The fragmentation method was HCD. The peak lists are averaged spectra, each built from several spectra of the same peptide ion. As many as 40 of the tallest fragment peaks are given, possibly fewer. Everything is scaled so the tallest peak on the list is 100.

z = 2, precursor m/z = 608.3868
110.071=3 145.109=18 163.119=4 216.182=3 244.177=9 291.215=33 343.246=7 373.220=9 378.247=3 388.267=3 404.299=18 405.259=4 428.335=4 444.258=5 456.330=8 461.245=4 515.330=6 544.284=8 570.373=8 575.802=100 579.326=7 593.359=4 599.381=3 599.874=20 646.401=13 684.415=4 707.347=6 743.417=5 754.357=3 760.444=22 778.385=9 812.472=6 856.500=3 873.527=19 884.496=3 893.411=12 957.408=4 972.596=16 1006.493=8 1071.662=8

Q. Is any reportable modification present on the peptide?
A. Yes. To be listed: an iTRAQ 4-plex tag on the N-terminus and an iTRAQ 4-plex tag on K8.

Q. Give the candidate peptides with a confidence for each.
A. (itraq4)-VVINNQIK(itraq4) (confidence 0.99)

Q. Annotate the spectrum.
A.
- y_1+, 291.215
- y_2+, 404.299
- y_4+, 646.401
- y_5+, 760.444
- y_6+, 873.527
- y_7+, 972.596
- b_1+, 244.177
- b_2+, 343.246
- b_3+, 456.330
- b_4+, 570.373
- b_5+, 684.415
- b_6+, 812.472
- y_3-NH3+, 515.330
- y_5-NH3+, 743.417
- y_6-NH3+, 856.500
- a_1+, 216.182
- a_3+, 428.335
- parent-H2O++, 599.381
- parent-NH3++, 599.874
- cleaved tag, 145.109

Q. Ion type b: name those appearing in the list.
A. b1, b2, b3, b4, b5 and b6.